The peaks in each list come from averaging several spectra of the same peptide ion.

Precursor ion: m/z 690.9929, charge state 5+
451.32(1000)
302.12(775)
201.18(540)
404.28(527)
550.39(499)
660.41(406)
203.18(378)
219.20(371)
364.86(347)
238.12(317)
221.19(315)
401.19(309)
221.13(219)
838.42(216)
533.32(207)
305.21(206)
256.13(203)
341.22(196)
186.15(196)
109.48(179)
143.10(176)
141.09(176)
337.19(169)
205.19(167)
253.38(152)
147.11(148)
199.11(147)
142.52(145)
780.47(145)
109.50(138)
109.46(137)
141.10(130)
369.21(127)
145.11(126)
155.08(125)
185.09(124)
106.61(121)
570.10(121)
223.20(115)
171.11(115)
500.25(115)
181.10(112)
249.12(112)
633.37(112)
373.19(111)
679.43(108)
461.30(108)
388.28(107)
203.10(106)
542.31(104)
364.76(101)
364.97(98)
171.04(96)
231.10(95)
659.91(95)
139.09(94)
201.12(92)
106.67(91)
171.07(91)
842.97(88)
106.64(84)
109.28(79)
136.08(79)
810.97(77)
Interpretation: [iTRAQ8plex]-VETGM[Oxidation]IK[iTRAQ8plex]PGM[Oxidation]VVTFAPTGLTTEVK[iTRAQ8plex]
P(correct): 0.90
Modifications: an iTRAQ 8-plex tag on the N-terminus, oxidation on M5, an iTRAQ 8-plex tag on K7, oxidation on M10 and an iTRAQ 8-plex tag on K24 | Explained intensity: 39% | Bonds covered: 8 of 23 | Residues whose order the peaks leave open: T3-M5, I6-M10, V11-T20
Fragment annotation:
451.32,y1
302.12,int PGM[Oxidation]
404.28,b1
550.39,y2
238.12,int PTG-H2O
401.19,int PGM[Oxidation]V
838.42,b5
533.32,b2
305.21,tag ion
256.13,int PTG
780.47,y4
369.21,int PTGL
500.25,int PGM[Oxidation]VV
679.43,y3
842.97,b10^2

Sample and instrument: Taxon: Arabidopsis thaliana. Tandem mass spectra were obtained by HCD.